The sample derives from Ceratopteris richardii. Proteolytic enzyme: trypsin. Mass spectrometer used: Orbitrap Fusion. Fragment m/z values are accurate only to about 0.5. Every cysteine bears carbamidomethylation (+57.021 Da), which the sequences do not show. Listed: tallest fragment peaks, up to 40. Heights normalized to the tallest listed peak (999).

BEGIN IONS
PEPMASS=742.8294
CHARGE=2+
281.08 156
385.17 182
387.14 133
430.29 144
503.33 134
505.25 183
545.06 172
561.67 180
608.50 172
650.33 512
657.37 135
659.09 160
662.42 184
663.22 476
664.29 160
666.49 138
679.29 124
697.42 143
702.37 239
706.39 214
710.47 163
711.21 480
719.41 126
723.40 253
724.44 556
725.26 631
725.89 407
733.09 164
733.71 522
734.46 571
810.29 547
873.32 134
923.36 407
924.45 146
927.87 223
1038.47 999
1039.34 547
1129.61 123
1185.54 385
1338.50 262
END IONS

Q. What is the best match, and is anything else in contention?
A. ANNFDLM(ox)CEQVK, 99%

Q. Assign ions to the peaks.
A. 503.33 (y4); 663.22 (y5); 810.29 (y6); 923.36 (y7); 1038.47 (y8); 1185.54 (y9); 650.33 (y10^2); 1338.50 (b11); 545.06 (b5-17); 733.71 (parent-18^2); 664.29 (y5 isotope); 924.45 (y7 isotope); 1039.34 (y8 isotope)

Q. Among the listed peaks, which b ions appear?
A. b11.